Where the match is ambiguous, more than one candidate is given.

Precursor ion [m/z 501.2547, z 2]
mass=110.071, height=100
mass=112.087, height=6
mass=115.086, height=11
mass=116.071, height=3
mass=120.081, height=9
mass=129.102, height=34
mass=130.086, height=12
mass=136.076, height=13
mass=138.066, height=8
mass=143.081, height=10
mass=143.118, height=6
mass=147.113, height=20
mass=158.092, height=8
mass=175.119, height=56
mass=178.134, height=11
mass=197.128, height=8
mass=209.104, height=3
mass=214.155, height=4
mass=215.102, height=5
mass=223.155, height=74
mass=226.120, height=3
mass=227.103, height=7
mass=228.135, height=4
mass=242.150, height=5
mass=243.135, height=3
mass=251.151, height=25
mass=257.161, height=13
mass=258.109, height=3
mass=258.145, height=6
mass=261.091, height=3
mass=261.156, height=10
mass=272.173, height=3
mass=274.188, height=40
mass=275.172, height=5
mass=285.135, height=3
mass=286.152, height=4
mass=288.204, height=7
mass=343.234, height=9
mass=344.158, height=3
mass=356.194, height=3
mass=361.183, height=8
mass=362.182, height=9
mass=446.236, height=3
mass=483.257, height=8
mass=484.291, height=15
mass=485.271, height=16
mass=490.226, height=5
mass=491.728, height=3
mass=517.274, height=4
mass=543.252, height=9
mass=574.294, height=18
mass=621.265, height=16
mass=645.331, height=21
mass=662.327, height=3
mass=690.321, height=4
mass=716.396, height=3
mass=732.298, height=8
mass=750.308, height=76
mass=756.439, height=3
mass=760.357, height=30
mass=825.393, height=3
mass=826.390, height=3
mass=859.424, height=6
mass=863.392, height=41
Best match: AAVDAGAEAAR, probability 99%
Modified residues: none; Calculated monoisotopic mass: 1000.4938 Da; Cleavages seen: 7 of 10; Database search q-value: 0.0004; Measured neutral mass: 1000.495 Da; Order not fixed by the main ion series: E8-A10
Ion assignments: y1 +R 175.119 | y4 +EAA 446.236 | y5 +A 517.274 | y6 +G 574.294 | y7 +A 645.331 | y8 +D 760.357 | y9 +V 859.424 | b2 +AA 143.081 | b3 +V 242.150 | y1-NH3 158.092 | a2 115.086 | a3 214.155 | internal GAE 258.109 | immonium R-NH3 112.087
Likely interfering peptide: HIEMEADR/2 at m/z 500.73, with b2 251.151 | y3 361.183 | y4 490.226 | y5 621.265 | y6 750.308 | y7 863.392

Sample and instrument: The protease here was trypsin. How were the spectra acquired? On Orbitrap Exploris 480, using HCD.